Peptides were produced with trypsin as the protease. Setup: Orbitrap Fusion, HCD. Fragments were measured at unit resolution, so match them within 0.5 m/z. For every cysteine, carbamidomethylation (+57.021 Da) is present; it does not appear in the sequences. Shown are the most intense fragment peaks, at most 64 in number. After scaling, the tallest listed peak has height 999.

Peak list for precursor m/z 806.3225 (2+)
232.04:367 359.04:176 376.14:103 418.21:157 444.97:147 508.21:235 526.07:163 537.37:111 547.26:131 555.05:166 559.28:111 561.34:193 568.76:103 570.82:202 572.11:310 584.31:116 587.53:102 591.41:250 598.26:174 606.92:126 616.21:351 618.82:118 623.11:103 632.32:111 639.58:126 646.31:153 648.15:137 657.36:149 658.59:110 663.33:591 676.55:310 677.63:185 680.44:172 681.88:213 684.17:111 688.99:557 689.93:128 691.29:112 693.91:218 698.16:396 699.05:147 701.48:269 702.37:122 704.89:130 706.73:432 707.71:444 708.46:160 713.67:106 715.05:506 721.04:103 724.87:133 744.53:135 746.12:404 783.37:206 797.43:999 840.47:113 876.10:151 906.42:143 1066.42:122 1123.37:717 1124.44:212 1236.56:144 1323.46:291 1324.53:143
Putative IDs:
#1 QCSIGCTEEEAN(+0.98)GR	secure, 98%
Elemental formula: C60H98N20O28S2
Theoretical neutral mass: 1610.6301 Da
Cleavages seen: 8 of 13
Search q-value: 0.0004
Order taken from the database: Q1-C2, T7-E9, A11-N12, G13-R14
Fragment matches: 232.04 (y2); 359.04 (b3-17); 376.14 (b3); 418.21 (y4); 547.26 (y5); 618.82 (y11^2); 797.43 (precursor-18^2); 906.42 (y8); 1066.42 (y9); 1123.37 (y10); 1124.44 (y10 13C); 1236.56 (y11); 1323.46 (y12); 1324.53 (y12 13C)